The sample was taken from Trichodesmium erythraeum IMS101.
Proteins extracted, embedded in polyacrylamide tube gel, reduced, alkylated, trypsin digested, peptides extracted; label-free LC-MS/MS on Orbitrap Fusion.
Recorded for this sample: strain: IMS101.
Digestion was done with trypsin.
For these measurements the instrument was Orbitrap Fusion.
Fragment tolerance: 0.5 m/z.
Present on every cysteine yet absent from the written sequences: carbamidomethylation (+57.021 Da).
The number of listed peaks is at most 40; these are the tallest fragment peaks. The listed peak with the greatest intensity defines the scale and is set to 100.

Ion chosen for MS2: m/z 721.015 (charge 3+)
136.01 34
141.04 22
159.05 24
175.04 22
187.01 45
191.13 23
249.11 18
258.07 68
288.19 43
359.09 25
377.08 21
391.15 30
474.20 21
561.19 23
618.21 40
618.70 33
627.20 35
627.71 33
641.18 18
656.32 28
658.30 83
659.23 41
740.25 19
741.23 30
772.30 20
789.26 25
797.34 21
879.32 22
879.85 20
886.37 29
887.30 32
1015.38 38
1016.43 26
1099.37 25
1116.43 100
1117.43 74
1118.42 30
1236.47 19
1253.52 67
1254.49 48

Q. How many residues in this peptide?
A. The peptide has 19 residues.

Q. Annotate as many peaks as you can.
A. 175.04 [y1], 288.19 [y2], 474.20 [y4], 561.19 [y5], 658.30 [y6], 772.30 [y7], 886.37 [y8], 1015.38 [y9], 1116.43 [y10], 1253.52 [y11], 627.20 [y11²⁺], 741.23 [y13²⁺], 797.34 [y14²⁺], 879.32 [y15²⁺], 187.01 [b2], 258.07 [b3], 641.18 [y6-NH3], 1236.47 [y11-NH3], 159.05 [a2], 377.08 [a4], 136.01 [Imm-Y], 659.23 [y6 13C], 1016.43 [y9 13C], 1117.43 [y10 13C], 1254.49 [y11 13C]

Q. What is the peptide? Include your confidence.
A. ADAFYINLHTENNPSGELR [99%]

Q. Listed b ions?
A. b2 and b3.

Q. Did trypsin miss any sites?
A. Zero.

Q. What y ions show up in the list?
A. y1, y2, y4, y5, y6, y7, y8, y9, y10, y11, y13, y14 and y15.

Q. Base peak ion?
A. Peak m/z 1116.43 -> y10: the last 10 residues (TENNPSGELR), charge 1+.